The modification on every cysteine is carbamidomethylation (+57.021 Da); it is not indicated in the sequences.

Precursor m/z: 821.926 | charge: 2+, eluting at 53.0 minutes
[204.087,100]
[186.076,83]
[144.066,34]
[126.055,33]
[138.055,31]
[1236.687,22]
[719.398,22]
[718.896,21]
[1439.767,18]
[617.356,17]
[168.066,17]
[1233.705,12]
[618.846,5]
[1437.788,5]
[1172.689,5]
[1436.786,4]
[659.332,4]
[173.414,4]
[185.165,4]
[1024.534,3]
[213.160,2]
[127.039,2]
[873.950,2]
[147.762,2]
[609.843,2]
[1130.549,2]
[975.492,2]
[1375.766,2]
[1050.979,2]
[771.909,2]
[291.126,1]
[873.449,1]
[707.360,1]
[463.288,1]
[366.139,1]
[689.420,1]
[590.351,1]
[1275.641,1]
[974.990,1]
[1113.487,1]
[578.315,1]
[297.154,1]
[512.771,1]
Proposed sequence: LVT[+203.0794]S[+203.0794]M[+15.9949]VTSLAAK
Est. probability: 35%
Other contenders: other (65%)
Precursor neutral mass: 1641.837 Da
Peak identities:
[204.087,100] [?]
[186.076,83] [?]
[144.066,34] [?]
[126.055,33] [?]
[138.055,31] [?]
[1236.687,22] [?]
[719.398,22] [?]
[718.896,21] [?]
[1439.767,18] [?]
[617.356,17] [?]
[168.066,17] [?]
[1233.705,12] [?]
[618.846,5] [?]
[1437.788,5] [?]
[1172.689,5] [?]
[1436.786,4] [?]
[659.332,4] [?]
[173.414,4] [?]
[185.165,4] [a2]
[1024.534,3] [?]
[213.160,2] [b2]
[127.039,2] [?]
[873.950,2] [?]
[147.762,2] [?]
[609.843,2] [?]
[1130.549,2] [?]
[975.492,2] [?]
[1375.766,2] [?]
[1050.979,2] [?]
[771.909,2] [?]
[291.126,1] [?]
[873.449,1] [?]
[707.360,1] [?]
[463.288,1] [?]
[366.139,1] [?]
[689.420,1] [y7]
[590.351,1] [y6]
[1275.641,1] [?]
[974.990,1] [?]
[1113.487,1] [?]
[578.315,1] [?]
[297.154,1] [?]
[512.771,1] [?]

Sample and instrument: Sample origin: Homo sapiens. Sample conditions: strain: OVCAR-3; material: total cell lysate; genotype: COSMC knockout (SimpleCell); medium: RPMI 1640 with 10% fetal calf serum; health: ovarian cancer; extract: VVA lectin weak affinity chromatography Tn-glycopeptide enrichment. Digestion of the proteins employed trypsin. Tandem mass spectra were obtained on Orbitrap Fusion by means of HCD fragmentation.